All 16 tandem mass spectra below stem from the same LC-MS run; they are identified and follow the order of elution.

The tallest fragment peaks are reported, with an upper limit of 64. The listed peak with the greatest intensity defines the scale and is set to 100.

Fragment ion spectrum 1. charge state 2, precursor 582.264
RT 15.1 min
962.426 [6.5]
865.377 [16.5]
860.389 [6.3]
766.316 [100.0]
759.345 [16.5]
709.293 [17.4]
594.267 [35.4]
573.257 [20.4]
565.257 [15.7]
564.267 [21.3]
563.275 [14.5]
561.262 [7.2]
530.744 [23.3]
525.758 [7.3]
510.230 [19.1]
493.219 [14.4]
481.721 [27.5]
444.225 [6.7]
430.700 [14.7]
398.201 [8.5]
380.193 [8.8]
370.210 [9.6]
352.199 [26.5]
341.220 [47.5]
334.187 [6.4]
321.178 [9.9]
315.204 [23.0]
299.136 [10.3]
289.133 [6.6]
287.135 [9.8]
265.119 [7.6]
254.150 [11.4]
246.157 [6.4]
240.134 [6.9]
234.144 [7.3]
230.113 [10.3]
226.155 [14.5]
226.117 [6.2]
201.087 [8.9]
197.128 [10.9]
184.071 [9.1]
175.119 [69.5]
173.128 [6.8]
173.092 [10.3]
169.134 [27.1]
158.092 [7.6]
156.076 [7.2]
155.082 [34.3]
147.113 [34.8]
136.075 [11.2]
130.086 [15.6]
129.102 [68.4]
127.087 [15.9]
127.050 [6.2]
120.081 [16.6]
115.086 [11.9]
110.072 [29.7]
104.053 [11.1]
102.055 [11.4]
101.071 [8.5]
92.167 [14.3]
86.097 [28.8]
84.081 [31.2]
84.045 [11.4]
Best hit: GSGPVGDTGTC(+57.02)R
Estimated confidence: near certain
Other possibilities: none close
Modifications: carbamidomethylation on C11; Calculated monoisotopic mass: 1162.5037 Da; Backbone bonds with an ion: 8 of 11; Neutral mass: 1162.513 Da
Matched peaks:
127.050 → b2-H2O
158.092 → y1-NH3
175.119 → y1
184.071 → b3-H2O
254.150 → GPV internal
299.136 → b4
370.210 → a5
380.193 → b5-H2O
398.201 → b5
481.721 → y9++
493.219 → y4
510.230 → y10++
573.257 → p-H2O++
594.267 → y5
709.293 → y6
766.316 → y7
865.377 → y8
962.426 → y9

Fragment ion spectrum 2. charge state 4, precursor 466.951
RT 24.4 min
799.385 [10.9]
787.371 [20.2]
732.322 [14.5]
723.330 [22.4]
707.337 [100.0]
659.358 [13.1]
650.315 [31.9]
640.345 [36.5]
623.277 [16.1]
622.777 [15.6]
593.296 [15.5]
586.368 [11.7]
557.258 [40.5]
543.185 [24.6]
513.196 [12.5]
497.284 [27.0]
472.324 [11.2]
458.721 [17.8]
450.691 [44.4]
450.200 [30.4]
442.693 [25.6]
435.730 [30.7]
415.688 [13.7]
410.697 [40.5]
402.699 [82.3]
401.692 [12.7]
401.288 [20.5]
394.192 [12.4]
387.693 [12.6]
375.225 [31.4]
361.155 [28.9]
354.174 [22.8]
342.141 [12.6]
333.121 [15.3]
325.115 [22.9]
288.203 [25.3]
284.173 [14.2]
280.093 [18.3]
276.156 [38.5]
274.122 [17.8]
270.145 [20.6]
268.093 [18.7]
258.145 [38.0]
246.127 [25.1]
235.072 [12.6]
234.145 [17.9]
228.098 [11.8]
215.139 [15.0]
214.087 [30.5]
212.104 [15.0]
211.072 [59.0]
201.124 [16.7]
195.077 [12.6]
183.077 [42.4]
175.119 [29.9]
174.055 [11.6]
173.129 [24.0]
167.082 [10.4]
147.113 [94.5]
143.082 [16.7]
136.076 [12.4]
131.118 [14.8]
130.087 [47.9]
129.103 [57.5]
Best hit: LC(+57.02)SMEMGQEHQYHSK
Estimated confidence: near certain
Other possibilities: none close
Modifications: carbamidomethylation on C2; Calculated monoisotopic mass: 1863.7702 Da; Backbone bonds with an ion: 7 of 14; Neutral mass: 1863.775 Da
Matched peaks:
129.103 → y1-H2O
130.087 → y1-NH3
136.076 → Y immonium
147.113 → y1
234.145 → y2
246.127 → a2
274.122 → b2
354.174 → y3-NH3
361.155 → b3
557.258 → y9++
622.777 → y10++
623.277 → y10++ isotope
799.385 → y6

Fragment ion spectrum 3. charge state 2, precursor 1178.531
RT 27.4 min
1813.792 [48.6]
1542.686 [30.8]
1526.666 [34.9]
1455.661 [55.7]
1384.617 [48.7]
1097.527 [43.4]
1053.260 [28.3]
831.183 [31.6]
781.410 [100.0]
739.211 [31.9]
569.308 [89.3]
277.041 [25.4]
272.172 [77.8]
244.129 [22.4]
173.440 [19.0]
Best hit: (+42.01)-ADADKSEAAAGDDGSQQQPAEPR
Estimated confidence: very likely
Other possibilities: none close
Modifications: acetylation on the N-terminus; Calculated monoisotopic mass: 2355.0211 Da; Backbone bonds with an ion: 7 of 22; Neutral mass: 2355.047 Da
Matched peaks:
244.129 → DK internal
272.172 → y2
569.308 → y5
1097.527 → y10
1384.617 → y13
1455.661 → y14
1526.666 → y15
1813.792 → y18

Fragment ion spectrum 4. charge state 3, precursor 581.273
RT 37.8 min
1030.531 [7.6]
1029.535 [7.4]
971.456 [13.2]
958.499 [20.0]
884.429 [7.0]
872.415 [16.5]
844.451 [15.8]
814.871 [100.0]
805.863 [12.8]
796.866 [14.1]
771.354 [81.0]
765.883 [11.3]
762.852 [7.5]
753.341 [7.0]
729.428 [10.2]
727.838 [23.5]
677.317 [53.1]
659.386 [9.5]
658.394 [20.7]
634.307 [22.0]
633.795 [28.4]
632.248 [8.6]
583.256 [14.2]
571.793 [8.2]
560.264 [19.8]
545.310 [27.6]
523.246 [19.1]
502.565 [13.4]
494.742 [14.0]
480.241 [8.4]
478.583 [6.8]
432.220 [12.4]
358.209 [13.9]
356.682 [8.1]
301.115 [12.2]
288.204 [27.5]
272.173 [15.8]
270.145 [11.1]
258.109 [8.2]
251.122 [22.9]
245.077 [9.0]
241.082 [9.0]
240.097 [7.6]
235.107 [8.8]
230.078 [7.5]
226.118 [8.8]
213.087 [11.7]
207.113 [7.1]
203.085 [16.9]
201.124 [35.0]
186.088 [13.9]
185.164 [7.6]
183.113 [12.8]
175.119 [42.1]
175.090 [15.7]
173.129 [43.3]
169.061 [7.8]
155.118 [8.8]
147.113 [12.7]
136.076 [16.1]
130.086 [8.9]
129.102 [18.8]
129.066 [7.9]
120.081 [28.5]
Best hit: LSSTSFMSEQSERPR
Estimated confidence: very likely
Other possibilities: none close
Modifications: none; Calculated monoisotopic mass: 1740.8101 Da; Backbone bonds with an ion: 9 of 14; Neutral mass: 1740.797 Da
Matched peaks:
120.081 → F immonium
173.129 → a2
175.119 → y1
183.113 → b2-H2O
201.124 → b2
207.113 → SF-CO internal
235.107 → SF internal
240.097 → EQ-H2O internal
258.109 → EQ internal
270.145 → b3-H2O
272.173 → y2
494.742 → y8++
560.264 → y9++
633.795 → y10++
677.317 → y11++
727.838 → y12++
771.354 → y13++
805.863 → y14-H2O++
814.871 → y14++
884.429 → y7-NH3
971.456 → y8-NH3
Probable second peptide in the scan: MANDAILQER [z=2] - b2 203.085, y3 432.220, y6 729.428, y7 844.451, y8 958.499, y9 1029.535

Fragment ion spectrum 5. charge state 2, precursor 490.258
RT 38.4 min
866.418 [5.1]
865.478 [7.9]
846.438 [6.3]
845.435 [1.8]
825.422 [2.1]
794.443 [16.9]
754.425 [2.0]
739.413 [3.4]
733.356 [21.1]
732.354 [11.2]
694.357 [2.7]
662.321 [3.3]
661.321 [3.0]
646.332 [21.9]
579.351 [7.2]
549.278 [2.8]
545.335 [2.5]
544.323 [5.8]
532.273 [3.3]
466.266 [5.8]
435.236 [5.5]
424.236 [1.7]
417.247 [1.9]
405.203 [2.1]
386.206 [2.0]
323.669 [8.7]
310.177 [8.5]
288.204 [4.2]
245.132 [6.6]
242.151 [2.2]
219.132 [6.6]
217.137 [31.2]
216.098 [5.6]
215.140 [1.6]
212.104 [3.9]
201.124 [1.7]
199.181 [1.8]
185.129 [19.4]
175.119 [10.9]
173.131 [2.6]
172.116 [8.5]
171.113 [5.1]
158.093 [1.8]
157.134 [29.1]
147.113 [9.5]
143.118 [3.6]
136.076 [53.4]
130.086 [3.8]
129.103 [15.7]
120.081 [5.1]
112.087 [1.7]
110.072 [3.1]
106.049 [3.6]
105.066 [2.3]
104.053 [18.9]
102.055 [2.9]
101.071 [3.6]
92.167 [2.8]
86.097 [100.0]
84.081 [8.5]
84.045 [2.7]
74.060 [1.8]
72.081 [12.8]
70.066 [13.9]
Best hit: LGYPNPYR
Estimated confidence: near certain
Other possibilities: none close
Modifications: none; Calculated monoisotopic mass: 978.4923 Da; Backbone bonds with an ion: 6 of 7; Neutral mass: 978.501 Da
Matched peaks:
70.066 → P immonium
86.097 → L/I immonium
112.087 → R-NH3 immonium
136.076 → Y immonium
143.118 → a2
158.093 → y1-NH3
171.113 → b2
175.119 → y1
212.104 → PN internal
323.669 → y5++
405.203 → y6++
435.236 → y3
549.278 → y4
646.332 → y5
866.418 → y7
Probable second peptide in the scan: MLAEDELR [z=2] - b2 245.132, y2 288.204, y3 417.247, y4 532.273, y5 661.321, y6 732.354, y7 845.435

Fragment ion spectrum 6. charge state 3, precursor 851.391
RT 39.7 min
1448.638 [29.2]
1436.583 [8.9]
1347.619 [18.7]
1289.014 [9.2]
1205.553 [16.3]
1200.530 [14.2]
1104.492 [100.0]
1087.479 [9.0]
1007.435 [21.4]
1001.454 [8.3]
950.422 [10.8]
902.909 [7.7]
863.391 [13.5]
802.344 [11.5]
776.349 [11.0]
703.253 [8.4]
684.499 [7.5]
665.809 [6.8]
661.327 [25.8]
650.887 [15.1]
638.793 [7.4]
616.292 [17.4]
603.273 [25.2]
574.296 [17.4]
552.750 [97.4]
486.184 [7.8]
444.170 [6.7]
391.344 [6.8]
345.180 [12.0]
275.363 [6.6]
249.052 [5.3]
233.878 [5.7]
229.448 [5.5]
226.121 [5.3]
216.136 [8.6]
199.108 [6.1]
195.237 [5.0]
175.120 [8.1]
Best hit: SKEPSSPGTDDVFTPGSSDSPSSQR
Estimated confidence: near certain
Other possibilities: none close
Modifications: none; Calculated monoisotopic mass: 2551.1310 Da; Backbone bonds with an ion: 13 of 24; Neutral mass: 2551.151 Da
Matched peaks:
175.120 → y1
199.108 → b2-NH3
216.136 → b2
345.180 → b3
444.170 → PGSSD internal
486.184 → PGTDD internal
552.750 → y11++
574.296 → y5
603.273 → y12++
616.292 → b6
661.327 → y6
776.349 → y7
863.391 → y8
950.422 → y9
1007.435 → y10
1087.479 → y11-NH3
1104.492 → y11
1200.530 → b12
1205.553 → y12
1347.619 → b13
1448.638 → b14

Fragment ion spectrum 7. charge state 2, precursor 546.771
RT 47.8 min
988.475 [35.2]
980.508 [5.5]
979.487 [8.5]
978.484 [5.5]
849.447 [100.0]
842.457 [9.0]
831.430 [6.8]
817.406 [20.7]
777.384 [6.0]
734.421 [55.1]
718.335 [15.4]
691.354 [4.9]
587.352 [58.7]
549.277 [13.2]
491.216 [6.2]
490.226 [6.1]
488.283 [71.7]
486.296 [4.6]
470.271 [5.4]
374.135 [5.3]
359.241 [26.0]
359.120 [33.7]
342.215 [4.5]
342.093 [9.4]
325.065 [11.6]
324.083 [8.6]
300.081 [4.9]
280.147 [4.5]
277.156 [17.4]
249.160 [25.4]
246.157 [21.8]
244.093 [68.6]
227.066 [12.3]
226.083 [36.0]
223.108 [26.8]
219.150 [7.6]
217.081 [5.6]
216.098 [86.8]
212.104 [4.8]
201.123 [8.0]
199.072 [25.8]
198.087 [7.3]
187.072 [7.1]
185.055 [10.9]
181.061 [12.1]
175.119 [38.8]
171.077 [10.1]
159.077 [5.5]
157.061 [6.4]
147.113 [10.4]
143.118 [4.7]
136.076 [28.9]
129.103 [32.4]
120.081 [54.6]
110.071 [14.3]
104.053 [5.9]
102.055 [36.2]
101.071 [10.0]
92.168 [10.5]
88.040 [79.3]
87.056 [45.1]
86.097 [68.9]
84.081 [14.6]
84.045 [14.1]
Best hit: NEDFVEIAR
Estimated confidence: near certain
Other possibilities: none close
Modifications: none; Calculated monoisotopic mass: 1091.5247 Da; Backbone bonds with an ion: 8 of 8; Neutral mass: 1091.527 Da
Matched peaks:
84.045 → E-H2O immonium
86.097 → L/I immonium
87.056 → a1
88.040 → D immonium
102.055 → E immonium
120.081 → F immonium
175.119 → y1
216.098 → a2
226.083 → b2-H2O
227.066 → b2-NH3
244.093 → b2
246.157 → y2
342.093 → b3-NH3
342.215 → y3-NH3
359.120 → b3
359.241 → y3
470.271 → y4-H2O
488.283 → y4
491.216 → EDFV internal
587.352 → y5
734.421 → y6
831.430 → y7-H2O
849.447 → y7
978.484 → y8

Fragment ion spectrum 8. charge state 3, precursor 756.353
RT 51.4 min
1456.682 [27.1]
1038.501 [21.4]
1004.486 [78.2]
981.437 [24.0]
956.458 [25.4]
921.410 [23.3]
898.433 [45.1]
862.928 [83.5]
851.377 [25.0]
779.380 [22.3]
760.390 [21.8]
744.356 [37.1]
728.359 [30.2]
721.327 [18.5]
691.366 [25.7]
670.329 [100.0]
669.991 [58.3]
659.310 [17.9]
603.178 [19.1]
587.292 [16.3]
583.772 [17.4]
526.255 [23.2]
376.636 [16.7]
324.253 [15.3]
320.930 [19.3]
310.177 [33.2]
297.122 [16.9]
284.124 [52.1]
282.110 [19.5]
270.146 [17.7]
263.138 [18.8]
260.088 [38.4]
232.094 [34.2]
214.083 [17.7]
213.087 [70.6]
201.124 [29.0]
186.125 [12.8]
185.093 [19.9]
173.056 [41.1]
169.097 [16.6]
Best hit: DGSPDAPATPEKEEVAFSEYK
Estimated confidence: very likely
Other possibilities: none close
Modifications: none; Calculated monoisotopic mass: 2266.0277 Da; Backbone bonds with an ion: 9 of 20; Neutral mass: 2266.037 Da
Matched peaks:
173.056 → b2
232.094 → a3
260.088 → b3
270.146 → PAT internal
284.124 → PDA internal
310.177 → y2
526.255 → y4
583.772 → b12++
669.991 → y18+++
670.329 → y18+++ isotope
728.359 → y12++
744.356 → y6
862.928 → y15++
898.433 → y16++
1004.486 → y18++

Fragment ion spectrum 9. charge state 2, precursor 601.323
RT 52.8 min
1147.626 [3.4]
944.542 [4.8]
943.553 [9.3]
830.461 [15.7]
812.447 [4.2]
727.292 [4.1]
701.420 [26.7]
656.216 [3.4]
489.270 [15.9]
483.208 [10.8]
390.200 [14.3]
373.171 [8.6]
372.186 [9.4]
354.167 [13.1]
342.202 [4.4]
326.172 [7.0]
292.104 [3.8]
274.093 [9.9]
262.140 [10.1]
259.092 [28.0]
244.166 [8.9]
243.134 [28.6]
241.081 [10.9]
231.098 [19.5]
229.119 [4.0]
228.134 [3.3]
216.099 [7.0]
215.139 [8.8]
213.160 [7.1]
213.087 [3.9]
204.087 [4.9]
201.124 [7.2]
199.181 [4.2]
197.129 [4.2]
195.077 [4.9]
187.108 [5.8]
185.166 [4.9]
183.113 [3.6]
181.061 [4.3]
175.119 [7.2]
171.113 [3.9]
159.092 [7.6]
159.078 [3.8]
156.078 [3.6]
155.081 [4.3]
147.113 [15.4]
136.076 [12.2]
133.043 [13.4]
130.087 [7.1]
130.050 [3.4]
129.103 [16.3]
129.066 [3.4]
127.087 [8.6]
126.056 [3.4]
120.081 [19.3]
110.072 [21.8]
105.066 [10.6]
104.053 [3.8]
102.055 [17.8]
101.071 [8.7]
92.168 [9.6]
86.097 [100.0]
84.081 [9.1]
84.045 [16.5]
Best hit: EELEVLVQDK
Estimated confidence: near certain
Other possibilities: none close
Modifications: none; Calculated monoisotopic mass: 1200.6238 Da; Backbone bonds with an ion: 7 of 9; Neutral mass: 1200.631 Da
Matched peaks:
84.045 → E-H2O immonium
84.081 → K-NH3 immonium
86.097 → L/I immonium
101.071 → Q immonium
102.055 → a1
129.103 → y1-H2O
130.087 → y1-NH3
147.113 → y1
185.166 → VL-CO internal
201.124 → EV-CO internal
213.160 → VL internal
215.139 → EL-CO internal
228.134 → VQ internal
229.119 → EV internal
231.098 → a2
241.081 → b2-H2O
243.134 → EL internal
259.092 → b2
262.140 → y2
342.202 → LEV internal
354.167 → b3-H2O
372.186 → y3-H2O
373.171 → y3-NH3
390.200 → y3
483.208 → b4-H2O
489.270 → y4
701.420 → y6
812.447 → b7
830.461 → y7
943.553 → y8

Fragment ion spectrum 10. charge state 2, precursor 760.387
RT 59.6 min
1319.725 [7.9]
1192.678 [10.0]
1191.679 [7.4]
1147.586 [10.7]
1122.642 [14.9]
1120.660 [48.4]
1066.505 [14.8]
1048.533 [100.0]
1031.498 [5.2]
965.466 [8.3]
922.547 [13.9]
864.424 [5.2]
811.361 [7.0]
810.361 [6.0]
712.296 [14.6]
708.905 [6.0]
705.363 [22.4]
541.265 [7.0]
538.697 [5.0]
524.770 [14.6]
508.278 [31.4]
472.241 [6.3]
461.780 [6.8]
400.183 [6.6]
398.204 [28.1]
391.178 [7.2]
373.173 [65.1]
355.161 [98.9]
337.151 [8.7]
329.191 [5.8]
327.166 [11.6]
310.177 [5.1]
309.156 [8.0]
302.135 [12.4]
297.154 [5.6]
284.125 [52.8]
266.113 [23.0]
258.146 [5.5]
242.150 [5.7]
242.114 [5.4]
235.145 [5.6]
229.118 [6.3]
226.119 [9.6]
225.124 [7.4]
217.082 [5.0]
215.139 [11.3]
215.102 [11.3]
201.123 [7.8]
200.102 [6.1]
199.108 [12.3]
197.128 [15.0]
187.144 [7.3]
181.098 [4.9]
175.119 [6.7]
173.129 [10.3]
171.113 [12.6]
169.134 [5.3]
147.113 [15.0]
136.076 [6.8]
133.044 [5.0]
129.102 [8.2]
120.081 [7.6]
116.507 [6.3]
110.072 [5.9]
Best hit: (+42.01)-ATSAVPSENLPTYK
Estimated confidence: near certain
Other possibilities: none close
Modifications: acetylation on the N-terminus; Calculated monoisotopic mass: 1518.7566 Da; Backbone bonds with an ion: 7 of 13; Neutral mass: 1518.759 Da
Matched peaks:
129.102 → y1-H2O
136.076 → Y immonium
147.113 → y1
169.134 → VP-CO internal
171.113 → AV internal
181.098 → PT-H2O internal
197.128 → VP internal
199.108 → PT internal
215.102 → b2
217.082 → SE internal
258.146 → SAV internal
284.125 → b3-H2O
302.135 → b3
310.177 → y2
355.161 → b4-H2O
373.173 → b4
472.241 → b5
508.278 → y4
524.770 → y9++
541.265 → PSENL internal
1031.498 → y9-NH3
1048.533 → y9

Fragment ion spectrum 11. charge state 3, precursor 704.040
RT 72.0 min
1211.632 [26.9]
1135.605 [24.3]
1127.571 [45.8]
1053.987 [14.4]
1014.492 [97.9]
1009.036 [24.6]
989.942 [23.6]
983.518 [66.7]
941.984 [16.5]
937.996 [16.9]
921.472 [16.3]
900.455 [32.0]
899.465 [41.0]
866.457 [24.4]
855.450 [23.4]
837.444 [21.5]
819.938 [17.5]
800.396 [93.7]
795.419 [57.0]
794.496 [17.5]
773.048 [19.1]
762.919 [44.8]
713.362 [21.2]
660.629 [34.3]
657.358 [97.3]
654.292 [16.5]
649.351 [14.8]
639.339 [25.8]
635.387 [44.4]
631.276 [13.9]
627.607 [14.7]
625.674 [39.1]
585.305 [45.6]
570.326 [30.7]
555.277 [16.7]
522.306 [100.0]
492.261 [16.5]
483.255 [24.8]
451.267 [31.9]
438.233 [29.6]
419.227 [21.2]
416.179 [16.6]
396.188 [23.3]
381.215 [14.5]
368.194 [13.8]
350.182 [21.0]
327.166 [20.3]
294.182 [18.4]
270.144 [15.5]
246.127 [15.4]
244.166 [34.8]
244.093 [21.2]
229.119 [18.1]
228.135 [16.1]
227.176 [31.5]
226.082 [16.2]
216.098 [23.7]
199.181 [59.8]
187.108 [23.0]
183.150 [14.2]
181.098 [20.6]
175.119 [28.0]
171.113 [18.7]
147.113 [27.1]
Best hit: KLGGDVSPTQIDVSQFGSFK
Estimated confidence: near certain
Other possibilities: none close
Modifications: none; Calculated monoisotopic mass: 2109.0742 Da; Backbone bonds with an ion: 12 of 19; Neutral mass: 2109.098 Da
Matched peaks:
147.113 → y1
171.113 → LG internal
187.108 → VS internal
216.098 → SQ internal
228.135 → LGG internal
229.119 → ID internal
294.182 → y2
327.166 → PTQ internal
381.215 → y3
419.227 → b9-H2O++
438.233 → y4
483.255 → b10-H2O++
492.261 → b10++
555.277 → PTQID internal
570.326 → b6
585.305 → y5
657.358 → b7
713.362 → y6
800.396 → y7
837.444 → b9-H2O
899.465 → y8
983.518 → b10
1014.492 → y9
1127.571 → y10
1211.632 → b12

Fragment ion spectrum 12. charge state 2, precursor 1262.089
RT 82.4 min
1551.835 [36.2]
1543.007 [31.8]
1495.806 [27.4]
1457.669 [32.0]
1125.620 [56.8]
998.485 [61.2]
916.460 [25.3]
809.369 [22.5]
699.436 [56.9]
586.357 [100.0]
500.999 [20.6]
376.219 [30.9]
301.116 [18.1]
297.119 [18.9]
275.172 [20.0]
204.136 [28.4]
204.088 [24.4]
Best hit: YSYNPFDGPNENPEAELPLTAGK
Estimated confidence: very likely
Other possibilities: none close
Modifications: none; Calculated monoisotopic mass: 2522.1601 Da; Backbone bonds with an ion: 7 of 22; Neutral mass: 2522.163 Da
Matched peaks:
204.136 → y2
275.172 → y3
376.219 → y4
586.357 → y6
699.436 → y7
998.485 → y19++
1125.620 → y11

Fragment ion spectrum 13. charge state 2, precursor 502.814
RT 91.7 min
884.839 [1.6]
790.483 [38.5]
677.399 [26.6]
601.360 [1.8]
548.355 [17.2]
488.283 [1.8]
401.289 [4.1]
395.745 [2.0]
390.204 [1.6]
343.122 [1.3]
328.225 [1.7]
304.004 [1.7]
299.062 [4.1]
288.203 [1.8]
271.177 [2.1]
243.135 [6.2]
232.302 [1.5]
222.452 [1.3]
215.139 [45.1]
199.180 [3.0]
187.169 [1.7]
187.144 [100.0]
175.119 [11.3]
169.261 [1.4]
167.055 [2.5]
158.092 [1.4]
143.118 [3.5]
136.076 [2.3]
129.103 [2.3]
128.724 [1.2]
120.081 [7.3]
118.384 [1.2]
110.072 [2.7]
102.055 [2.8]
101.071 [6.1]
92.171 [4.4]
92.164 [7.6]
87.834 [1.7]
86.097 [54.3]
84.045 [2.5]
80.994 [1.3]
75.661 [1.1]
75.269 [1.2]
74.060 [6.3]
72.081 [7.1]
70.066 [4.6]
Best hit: TLIEFLLR
Estimated confidence: near certain
Other possibilities: none close
Modifications: none; Calculated monoisotopic mass: 1003.6066 Da; Backbone bonds with an ion: 6 of 7; Neutral mass: 1003.613 Da
Matched peaks:
74.060 → a1
84.045 → E-H2O immonium
86.097 → L/I immonium
102.055 → E immonium
120.081 → F immonium
158.092 → y1-NH3
175.119 → y1
187.144 → a2
215.139 → b2
243.135 → IE internal
271.177 → y2-NH3
288.203 → y2
328.225 → b3
390.204 → IEF internal
395.745 → y6++
401.289 → y3
548.355 → y4
677.399 → y5
790.483 → y6

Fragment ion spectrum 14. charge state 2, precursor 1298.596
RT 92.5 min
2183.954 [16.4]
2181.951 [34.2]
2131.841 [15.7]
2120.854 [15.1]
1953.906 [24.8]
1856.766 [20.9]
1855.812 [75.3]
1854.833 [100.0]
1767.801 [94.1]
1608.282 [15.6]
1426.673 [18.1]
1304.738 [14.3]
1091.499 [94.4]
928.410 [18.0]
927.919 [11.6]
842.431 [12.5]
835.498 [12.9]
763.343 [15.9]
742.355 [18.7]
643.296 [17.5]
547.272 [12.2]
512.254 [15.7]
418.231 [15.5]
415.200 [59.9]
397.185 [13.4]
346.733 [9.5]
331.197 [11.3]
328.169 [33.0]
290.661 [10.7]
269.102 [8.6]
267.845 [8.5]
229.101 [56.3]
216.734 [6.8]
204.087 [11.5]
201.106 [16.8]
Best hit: DLWPMVSPEDTQSLSFSEESPSK
Estimated confidence: very likely
Other possibilities: none close
Modifications: none; Calculated monoisotopic mass: 2595.1687 Da; Backbone bonds with an ion: 10 of 22; Neutral mass: 2595.177 Da
Matched peaks:
201.106 → PM-CO internal
229.101 → PM internal
328.169 → PMV internal
331.197 → y3
397.185 → b3-H2O
415.200 → b3
418.231 → y4
512.254 → b4
547.272 → y5
643.296 → b5
742.355 → b6
763.343 → y7
927.919 → y17++
1091.499 → y20++
1426.673 → y13
1767.801 → y16
1854.833 → y17
1953.906 → y18
2181.951 → y20

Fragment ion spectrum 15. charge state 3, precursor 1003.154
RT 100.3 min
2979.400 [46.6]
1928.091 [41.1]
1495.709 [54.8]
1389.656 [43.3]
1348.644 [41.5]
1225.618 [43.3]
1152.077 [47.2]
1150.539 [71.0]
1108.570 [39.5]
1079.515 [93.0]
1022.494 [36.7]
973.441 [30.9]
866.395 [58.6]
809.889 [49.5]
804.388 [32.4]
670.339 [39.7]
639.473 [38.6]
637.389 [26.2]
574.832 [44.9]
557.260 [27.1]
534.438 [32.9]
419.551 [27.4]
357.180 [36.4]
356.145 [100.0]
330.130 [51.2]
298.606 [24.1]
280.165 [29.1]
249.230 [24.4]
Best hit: DVDVQIDQEAYLPEEIAGGVEIYNGDR
Estimated confidence: very likely
Other possibilities: none close
Modifications: none; Calculated monoisotopic mass: 3006.4094 Da; Backbone bonds with an ion: 8 of 26; Neutral mass: 3006.440 Da
Matched peaks:
330.130 → b3
356.145 → PEE internal
357.180 → QID internal
557.260 → b5
670.339 → b6
809.889 → y15++
866.395 → y7
1022.494 → y9
1079.515 → y10
1150.539 → y11
1389.656 → b12

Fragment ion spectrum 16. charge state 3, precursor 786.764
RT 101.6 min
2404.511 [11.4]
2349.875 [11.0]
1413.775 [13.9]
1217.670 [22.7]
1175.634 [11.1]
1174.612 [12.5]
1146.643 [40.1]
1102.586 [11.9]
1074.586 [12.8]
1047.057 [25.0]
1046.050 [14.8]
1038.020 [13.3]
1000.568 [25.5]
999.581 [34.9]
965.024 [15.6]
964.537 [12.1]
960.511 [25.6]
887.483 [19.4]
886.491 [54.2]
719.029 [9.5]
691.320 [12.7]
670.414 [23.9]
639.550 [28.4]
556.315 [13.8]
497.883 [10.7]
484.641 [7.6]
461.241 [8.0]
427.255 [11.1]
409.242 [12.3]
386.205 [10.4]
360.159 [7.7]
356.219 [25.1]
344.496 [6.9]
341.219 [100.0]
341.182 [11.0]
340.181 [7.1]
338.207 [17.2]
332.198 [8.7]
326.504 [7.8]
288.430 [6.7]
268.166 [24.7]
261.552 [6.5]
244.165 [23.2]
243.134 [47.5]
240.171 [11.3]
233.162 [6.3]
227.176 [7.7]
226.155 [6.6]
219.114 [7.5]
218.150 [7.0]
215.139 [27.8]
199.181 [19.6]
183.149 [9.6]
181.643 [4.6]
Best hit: GPLYSNVLTPDKIPDFFIPPK
Estimated confidence: very likely
Other possibilities: none close
Modifications: none; Calculated monoisotopic mass: 2357.2671 Da; Backbone bonds with an ion: 7 of 20; Neutral mass: 2357.270 Da
Matched peaks:
226.155 → y2-H2O
240.171 → a3
244.165 → y2
268.166 → b3
341.182 → PDK internal
341.219 → y3
461.241 → PLYS internal
960.511 → y8
964.537 → y17++
1046.050 → y18++
1102.586 → y19++
1413.775 → y12
Probable second peptide in the scan: ELLAFLSEPEILAK [z=2] - y2 218.150, b2 243.134, b3 356.219, b4 427.255, y6 670.414, y8 886.491, y10 1146.643, y11 1217.670

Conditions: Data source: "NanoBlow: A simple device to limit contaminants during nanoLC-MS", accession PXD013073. organism=Mus musculus. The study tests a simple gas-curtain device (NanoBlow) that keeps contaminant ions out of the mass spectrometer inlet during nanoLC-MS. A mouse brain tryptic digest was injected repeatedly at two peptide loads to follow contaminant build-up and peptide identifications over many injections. Experimental condition: material: brain tryptic digest; dose: 100 ng peptide injected. Digested with trypsin. Data were collected with HCD fragmentation on Q Exactive.